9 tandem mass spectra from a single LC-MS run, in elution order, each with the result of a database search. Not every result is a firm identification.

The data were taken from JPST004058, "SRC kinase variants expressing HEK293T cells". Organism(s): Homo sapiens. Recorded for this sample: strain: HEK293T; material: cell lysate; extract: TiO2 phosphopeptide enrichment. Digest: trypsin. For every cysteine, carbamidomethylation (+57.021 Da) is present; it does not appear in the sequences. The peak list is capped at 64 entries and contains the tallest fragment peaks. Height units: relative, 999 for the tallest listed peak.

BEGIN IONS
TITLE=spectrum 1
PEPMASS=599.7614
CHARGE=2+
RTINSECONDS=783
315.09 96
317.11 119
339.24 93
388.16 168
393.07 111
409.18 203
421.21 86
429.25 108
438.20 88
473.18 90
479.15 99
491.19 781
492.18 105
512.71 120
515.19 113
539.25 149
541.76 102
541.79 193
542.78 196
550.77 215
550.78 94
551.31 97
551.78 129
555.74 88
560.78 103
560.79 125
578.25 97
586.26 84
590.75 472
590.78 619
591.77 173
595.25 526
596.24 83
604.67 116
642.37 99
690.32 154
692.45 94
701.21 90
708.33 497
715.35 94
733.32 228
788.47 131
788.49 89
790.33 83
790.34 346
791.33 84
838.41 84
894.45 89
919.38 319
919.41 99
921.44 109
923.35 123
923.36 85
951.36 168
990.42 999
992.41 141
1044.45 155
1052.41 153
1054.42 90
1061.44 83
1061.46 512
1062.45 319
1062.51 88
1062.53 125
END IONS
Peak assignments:
mz,ion
990.42,y8
491.19,y3
595.25,b6
1061.46,y9
708.33,b7
590.75,parent-H2O++
790.34,y6
919.38,y7
733.32,y5
550.77,parent-H3PO4++
409.18,b4
951.36,b8
690.32,b7-H2O
1052.41,b9
473.18,y3-H2O
923.36,a8
586.26,y4-H2O
First choice: HAAEGEIY(+79.97)TK
Chance of being right: 99%
Close rivals: none in contention

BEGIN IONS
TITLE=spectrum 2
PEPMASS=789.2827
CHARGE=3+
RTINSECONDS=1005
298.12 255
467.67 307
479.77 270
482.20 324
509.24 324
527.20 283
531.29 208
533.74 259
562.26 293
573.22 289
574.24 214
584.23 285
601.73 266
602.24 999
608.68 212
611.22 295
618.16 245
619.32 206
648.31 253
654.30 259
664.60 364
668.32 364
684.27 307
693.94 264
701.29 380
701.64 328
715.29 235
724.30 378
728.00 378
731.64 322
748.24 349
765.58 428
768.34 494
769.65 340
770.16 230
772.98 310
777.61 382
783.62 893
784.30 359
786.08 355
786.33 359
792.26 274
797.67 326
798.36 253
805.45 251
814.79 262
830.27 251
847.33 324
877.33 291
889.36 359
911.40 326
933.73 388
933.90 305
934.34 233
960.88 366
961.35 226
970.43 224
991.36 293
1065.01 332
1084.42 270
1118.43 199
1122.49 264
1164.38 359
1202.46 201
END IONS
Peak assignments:
mz,ion
1164.38,b11
467.67,y10++
991.36,y11
573.22,y13++
601.73,y14++
934.34,y10
1202.46,y14
First choice: NM(+15.99)GGPYGGGNY(+79.97)GPGGSGGS(+79.97)GGYGGR
Chance of being right: 15%
Close rivals: NM(+15.99)GGPYGGGNY(+79.97)GPGGSGGSGGY(+79.97)GGR 15%; NM(+15.99)GGPY(+79.97)GGGNYGPGGSGGS(+79.97)GGYGGR 15%; NM(+15.99)GGPY(+79.97)GGGNYGPGGSGGSGGY(+79.97)GGR 15%
Positional isomers that this scan does not fully resolve.

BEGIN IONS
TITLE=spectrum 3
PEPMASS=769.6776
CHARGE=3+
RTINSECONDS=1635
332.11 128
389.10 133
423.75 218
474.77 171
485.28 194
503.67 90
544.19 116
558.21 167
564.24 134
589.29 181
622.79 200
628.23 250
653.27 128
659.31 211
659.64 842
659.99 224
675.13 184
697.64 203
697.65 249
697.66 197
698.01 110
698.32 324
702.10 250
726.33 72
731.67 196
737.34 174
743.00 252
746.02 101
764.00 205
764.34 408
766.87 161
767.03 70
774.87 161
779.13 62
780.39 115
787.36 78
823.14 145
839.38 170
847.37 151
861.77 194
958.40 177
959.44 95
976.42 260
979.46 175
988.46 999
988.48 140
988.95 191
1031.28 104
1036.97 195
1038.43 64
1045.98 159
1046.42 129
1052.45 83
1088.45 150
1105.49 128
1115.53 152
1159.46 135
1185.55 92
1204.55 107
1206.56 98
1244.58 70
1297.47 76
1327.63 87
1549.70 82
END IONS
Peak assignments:
mz,ion
988.46,y16++
764.34,parent-NH3+++ isotope
976.42,y7
697.65,y17+++
659.31,y16+++
764.00,parent-NH3+++
1036.97,y17-H2O++
485.28,y4-H2O
958.40,y7-H2O
979.46,y16-H2O++
774.87,y12++
1045.98,y17++
847.37,y6
332.11,b3
544.19,b5
1185.55,b11-H2O
726.33,y11++
First choice: DTDPDSKPFSLQETY(+79.97)EAKR
Chance of being right: 90%
Close rivals: none in contention

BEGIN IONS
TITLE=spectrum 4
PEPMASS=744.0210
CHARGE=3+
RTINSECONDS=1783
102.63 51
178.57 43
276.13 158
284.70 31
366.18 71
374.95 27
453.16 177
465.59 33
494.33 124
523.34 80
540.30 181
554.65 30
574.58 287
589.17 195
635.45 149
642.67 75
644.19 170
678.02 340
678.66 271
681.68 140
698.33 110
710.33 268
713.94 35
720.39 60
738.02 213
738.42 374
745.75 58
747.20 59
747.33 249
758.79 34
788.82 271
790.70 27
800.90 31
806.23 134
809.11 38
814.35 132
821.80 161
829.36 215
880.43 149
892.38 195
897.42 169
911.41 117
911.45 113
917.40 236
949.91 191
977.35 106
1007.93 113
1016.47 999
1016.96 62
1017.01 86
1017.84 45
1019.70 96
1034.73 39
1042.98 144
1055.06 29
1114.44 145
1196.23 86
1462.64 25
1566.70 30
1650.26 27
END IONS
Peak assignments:
mz,ion
1016.47,y16++
738.42,b7
710.33,y17+++
738.02,parent-H2O+++
540.30,int. PLITD
911.41,y14++
720.39,b7-H2O
1566.70,b12
First choice: TPPLITDYREY(+79.97)HTDTTVK
Chance of being right: 45%
Close rivals: TPPLITDY(+79.97)REYHTDTTVK 15%
Positional isomers that this scan does not fully resolve.

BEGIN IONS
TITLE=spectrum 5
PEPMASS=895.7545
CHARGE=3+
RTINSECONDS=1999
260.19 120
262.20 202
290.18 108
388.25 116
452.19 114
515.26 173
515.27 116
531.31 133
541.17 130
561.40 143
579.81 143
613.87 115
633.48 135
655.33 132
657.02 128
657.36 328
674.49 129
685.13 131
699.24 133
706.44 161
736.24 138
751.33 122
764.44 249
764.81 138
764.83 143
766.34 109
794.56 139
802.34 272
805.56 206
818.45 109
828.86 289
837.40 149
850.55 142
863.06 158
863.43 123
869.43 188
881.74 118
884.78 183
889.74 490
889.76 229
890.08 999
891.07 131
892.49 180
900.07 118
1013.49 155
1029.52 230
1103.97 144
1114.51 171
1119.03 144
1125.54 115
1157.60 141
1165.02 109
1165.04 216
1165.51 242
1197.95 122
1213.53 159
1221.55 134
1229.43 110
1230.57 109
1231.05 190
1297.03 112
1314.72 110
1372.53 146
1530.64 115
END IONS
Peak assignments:
mz,ion
890.08,parent-NH3+++
657.36,y12++
828.86,b13++
802.34,b6
1029.52,y9
889.76,parent-H2O+++
515.26,y9++
1114.51,y18++
1213.53,b20++
1372.53,b10
764.83,b12++
1157.60,y10
260.19,y2
1165.02,y19++
First choice: VKETTY(+79.97)Y(+79.97)DVLGVKPNATQEELK
Chance of being right: 90%
Close rivals: none in contention

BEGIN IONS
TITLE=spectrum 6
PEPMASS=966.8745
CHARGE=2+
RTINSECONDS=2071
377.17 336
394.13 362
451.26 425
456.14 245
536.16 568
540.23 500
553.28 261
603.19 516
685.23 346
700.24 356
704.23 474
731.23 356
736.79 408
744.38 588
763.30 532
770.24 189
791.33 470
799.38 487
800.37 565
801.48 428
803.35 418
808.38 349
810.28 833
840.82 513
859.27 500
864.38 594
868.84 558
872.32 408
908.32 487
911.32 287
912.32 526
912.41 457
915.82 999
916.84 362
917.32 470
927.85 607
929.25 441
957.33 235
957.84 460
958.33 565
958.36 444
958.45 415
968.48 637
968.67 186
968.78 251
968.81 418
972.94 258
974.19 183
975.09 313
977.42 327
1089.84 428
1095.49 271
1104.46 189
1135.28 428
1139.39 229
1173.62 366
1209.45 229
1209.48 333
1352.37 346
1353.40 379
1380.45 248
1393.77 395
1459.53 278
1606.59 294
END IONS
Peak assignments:
mz,ion
540.23,y4
908.32,y13-H2O++
917.32,y13++
958.36,parent-NH3++
700.24,b5
377.17,y3
957.33,b7
1104.46,y8
First choice: VPMY(+79.97)EEQWSYYDDK
Chance of being right: 90%
Close rivals: none in contention

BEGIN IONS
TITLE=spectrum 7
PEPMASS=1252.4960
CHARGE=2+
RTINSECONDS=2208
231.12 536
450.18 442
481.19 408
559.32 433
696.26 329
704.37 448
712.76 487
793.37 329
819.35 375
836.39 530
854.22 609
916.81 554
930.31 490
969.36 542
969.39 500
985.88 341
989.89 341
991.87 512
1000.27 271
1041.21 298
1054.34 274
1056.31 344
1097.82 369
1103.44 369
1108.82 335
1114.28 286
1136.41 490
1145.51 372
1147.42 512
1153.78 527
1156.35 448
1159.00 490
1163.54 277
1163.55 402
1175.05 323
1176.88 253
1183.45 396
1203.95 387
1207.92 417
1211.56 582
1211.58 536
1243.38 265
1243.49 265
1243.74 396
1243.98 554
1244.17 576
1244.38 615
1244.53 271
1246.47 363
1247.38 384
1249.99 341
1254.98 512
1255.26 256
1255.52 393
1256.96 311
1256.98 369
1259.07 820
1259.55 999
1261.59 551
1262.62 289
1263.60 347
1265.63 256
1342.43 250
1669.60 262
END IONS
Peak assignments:
mz,ion
1243.98,parent-NH3++
836.39,b7
1136.41,y18-H2O++
712.76,y11-H2O++
450.18,y3
1145.51,b10-H2O
1262.62,b11
1163.54,b10
1243.49,parent-H2O++
First choice: TIMVNYNPETVS(+79.97)TDYDMCDR
Chance of being right: 20%
Close rivals: TIMVNYNPETVST(+79.97)DYDMCDR 20%; TIMVNYNPETVSTDY(+79.97)DMCDR 20%
Positional isomers that this scan does not fully resolve.

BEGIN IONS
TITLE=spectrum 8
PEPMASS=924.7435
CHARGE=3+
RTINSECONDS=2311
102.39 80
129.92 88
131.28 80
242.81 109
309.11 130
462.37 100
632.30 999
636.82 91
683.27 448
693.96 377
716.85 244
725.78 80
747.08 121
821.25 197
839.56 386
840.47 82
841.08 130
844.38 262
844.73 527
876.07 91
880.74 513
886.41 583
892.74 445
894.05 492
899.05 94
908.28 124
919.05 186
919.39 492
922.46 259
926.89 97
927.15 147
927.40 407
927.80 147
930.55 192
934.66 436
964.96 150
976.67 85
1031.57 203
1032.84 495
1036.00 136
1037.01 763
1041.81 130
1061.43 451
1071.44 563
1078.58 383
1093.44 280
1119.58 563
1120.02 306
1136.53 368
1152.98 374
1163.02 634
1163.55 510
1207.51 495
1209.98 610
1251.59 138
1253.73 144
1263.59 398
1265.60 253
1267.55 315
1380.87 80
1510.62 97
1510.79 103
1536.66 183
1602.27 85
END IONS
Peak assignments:
mz,ion
632.30,y11++
1163.02,y20++
1207.51,b21-H2O++
919.39,parent-NH3+++ isotope
1263.59,y11
1093.44,b19++
922.46,y8
919.05,parent-NH3+++
1036.00,y18++
First choice: ENGFSS(+79.97)PPQIKDEPEDDGYFVPPK
Chance of being right: 45%
Close rivals: ENGFS(+79.97)SPPQIKDEPEDDGYFVPPK 15%
Positional isomers that this scan does not fully resolve.

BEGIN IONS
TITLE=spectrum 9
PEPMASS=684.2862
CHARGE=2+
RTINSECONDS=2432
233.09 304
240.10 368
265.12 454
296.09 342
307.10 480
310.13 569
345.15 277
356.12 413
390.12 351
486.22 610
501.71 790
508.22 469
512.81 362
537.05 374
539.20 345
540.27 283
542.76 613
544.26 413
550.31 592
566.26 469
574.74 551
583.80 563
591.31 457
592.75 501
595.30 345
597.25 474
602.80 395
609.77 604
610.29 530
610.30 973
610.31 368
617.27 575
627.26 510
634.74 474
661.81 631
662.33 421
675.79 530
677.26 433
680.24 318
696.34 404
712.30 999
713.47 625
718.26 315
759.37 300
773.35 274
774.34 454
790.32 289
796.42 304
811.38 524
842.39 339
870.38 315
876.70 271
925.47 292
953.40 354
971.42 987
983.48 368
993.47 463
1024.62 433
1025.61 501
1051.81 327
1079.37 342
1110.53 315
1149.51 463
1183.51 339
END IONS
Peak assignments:
mz,ion
971.42,y8-H3PO4
610.30,y5
542.76,y9-H3PO4++
486.22,y8-H3PO4++
627.26,y10++
842.39,y7-H3PO4
773.35,y6
First choice: NALES(+79.97)YAFNMK
Chance of being right: 90%
Close rivals: none in contention